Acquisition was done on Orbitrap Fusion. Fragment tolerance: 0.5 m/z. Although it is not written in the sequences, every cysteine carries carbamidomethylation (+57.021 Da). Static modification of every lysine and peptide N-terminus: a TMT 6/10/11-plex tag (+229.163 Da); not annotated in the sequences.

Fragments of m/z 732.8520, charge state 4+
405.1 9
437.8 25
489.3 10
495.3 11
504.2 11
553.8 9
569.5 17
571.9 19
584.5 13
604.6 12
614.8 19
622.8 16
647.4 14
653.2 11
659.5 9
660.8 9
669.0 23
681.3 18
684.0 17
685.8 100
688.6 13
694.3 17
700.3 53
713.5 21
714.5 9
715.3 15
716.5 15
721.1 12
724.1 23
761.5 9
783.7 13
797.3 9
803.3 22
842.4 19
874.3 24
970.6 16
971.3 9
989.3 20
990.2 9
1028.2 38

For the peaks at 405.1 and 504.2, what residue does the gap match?
For a gap of 99.1, the match is valine (V), with residue mass 99.1.

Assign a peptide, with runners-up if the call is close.
KPLPTAAAQCS[+79.9663]FEDPDSAVDDR (0.95)

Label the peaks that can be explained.
405.1 y3+ | 504.2 y4+ | 874.3 y8+ | 437.8 y8++ | 989.3 y9+ | 495.3 y9++ | 716.5 y12++ | 569.5 b7++ | 669.0 b9++ | 970.6 b13++ | 1028.2 b14++ | 783.7 b11-H3PO4++ | 990.2 y9+ isotope

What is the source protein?
Protein unc-13 homolog B (UNC13B, O14795), residues 166 to 187.